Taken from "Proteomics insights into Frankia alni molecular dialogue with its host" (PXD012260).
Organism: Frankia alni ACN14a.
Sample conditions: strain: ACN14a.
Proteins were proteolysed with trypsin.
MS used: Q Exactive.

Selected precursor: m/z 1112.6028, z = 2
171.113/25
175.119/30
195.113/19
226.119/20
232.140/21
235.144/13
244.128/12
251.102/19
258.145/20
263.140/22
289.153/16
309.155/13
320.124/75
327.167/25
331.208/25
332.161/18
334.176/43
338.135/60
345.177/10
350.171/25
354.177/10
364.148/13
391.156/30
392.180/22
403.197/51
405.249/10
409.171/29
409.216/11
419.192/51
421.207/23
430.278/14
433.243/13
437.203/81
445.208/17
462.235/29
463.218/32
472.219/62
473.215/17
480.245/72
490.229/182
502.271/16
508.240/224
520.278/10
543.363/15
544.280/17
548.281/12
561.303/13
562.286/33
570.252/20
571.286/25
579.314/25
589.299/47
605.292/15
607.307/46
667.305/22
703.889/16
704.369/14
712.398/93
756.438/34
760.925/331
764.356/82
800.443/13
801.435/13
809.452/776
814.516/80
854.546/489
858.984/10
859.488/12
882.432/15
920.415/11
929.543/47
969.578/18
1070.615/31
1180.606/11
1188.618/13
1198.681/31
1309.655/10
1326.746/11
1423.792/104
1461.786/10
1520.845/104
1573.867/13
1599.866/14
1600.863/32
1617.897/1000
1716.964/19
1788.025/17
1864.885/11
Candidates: {"SSYVAVPPPQQTDPTLLVVGR": 0.99}
Mods: none
Theoretical neutral mass: 2223.1899 Da
Precursor mass error: +0.5 ppm
Matched intensity: 82%
Backbone bonds with an ion: 16 of 20
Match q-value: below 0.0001
Organism: Frankia alni
Neutral mass: 2223.191 Da
Peak identities: int VA (171.113), y1 (175.119), int PP (195.113), int PQ (226.119), y2 (232.140), int YV-CO (235.144), int SY (251.102), int YV (263.140), b3-H2O (320.124), y3 (331.208), int SYV-H2O (332.161), int YVA (334.176), b3 (338.135), int SYV (350.171), int PQQ (354.177), b4-H2O (419.192), int SYVA (421.207), y4 (430.278), int YVAV (433.243), b4 (437.203), a5 (480.245), b5-H2O (490.229), b5 (508.240), y5 (543.363), int PPPQQ (548.281), int PQQTD (570.252), a6 (579.314), b6-H2O (589.299), b6 (607.307), int PPQQTD (667.305), y13-NH3^2 (703.889), y13^2 (712.398), y14^2 (760.925), y15-H2O^2 (800.443), y15^2 (809.452), y8 (854.546), y16^2 (858.984), y16^2 iso1 (859.488), y9 (969.578), y10 (1070.615), y11 (1198.681), y12 (1326.746), y13 (1423.792), y14 (1520.845), y15-NH3 (1600.863), y15 (1617.897), y16 (1716.964)